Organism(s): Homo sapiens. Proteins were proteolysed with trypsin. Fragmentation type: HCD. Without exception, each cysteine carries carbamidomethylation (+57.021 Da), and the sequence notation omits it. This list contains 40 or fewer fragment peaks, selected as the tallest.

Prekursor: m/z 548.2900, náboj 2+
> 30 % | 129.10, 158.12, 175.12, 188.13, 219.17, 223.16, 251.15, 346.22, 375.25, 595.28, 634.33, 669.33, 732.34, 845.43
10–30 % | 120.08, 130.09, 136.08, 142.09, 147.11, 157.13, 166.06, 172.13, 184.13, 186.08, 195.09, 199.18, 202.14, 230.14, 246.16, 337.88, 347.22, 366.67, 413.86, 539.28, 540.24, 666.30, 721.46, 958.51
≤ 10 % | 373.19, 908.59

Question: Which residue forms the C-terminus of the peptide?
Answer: Arginine (R).

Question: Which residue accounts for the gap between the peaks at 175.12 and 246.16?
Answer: Gap of 71.04 observed, consistent with residue mass 71.04 for alanine (A).

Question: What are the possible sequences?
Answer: HLLHGYEAR - secure, 99%

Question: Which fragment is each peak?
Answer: Y immonium (136.08); y1 (175.12); int(HG) (195.09); a2 (223.16); y2 (246.16); b2 (251.15); b3-H2O (346.22); y6^2 (366.67); y5 (595.28); y6 (732.34); y7 (845.43); y8 (958.51)

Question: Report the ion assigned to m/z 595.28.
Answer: The peak at m/z 595.28 is y5: the last 5 residues (GYEAR), charge 1+.

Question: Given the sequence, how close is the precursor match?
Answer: Using the theoretical m/z of 548.2883, one obtains an error of +3.0 ppm.